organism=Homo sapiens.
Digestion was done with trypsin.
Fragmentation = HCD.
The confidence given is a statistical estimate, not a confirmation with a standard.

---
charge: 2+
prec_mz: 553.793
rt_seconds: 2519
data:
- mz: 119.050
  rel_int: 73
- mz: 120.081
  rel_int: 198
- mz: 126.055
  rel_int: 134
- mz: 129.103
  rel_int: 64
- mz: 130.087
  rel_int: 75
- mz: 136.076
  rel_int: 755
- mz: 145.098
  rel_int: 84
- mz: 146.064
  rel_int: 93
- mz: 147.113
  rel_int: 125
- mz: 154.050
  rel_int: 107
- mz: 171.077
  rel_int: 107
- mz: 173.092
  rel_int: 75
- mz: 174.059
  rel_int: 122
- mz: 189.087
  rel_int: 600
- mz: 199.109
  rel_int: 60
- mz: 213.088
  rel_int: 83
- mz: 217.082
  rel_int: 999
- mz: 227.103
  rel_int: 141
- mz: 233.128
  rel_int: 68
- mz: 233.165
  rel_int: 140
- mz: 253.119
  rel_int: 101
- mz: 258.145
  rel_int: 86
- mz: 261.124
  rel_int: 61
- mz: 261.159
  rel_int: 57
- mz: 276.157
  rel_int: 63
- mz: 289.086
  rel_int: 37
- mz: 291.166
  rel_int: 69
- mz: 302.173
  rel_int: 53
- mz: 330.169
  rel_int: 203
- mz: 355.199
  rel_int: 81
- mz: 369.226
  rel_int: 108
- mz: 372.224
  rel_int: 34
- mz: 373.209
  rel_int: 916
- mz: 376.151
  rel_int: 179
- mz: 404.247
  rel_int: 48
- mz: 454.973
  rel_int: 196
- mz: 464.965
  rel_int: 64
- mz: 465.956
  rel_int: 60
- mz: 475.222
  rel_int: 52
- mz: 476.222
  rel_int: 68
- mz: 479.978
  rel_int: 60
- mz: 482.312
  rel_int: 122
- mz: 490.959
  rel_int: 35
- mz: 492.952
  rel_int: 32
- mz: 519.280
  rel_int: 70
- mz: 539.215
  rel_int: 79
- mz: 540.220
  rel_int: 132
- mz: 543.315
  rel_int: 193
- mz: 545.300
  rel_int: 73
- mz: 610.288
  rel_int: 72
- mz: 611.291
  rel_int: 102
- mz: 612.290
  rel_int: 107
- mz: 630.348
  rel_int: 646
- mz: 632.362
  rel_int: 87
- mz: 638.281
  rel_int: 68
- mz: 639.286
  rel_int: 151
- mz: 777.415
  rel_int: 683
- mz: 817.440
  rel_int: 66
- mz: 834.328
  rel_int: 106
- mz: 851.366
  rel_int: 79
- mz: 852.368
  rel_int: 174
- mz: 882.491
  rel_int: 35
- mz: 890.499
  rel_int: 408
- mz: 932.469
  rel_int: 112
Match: SELFSGLPQ[+0.9840]K
Confidence: firm
Modifications: deamidation on Q9
Precursor neutral mass: 1105.571 Da
Residues whose order the peaks leave open: S1-E2, G6-L7
Matched peaks: 217.082 -> b2, 373.209 -> y3, 777.415 -> y7, 630.348 -> y6, 189.087 -> a2, 890.499 -> y8, 330.169 -> b3, 120.081 -> immonium F, 543.315 -> y5, 227.103 -> internal PQ[+0.9840], 233.165 -> internal LF-CO, 147.113 -> y1, 258.145 -> y2-H2O, 355.199 -> y3-H2O, 130.087 -> y1-NH3, 129.103 -> y1-H2O, 276.157 -> y2, 199.109 -> internal PQ[+0.9840]-CO, 261.159 -> internal LF, 302.173 -> a3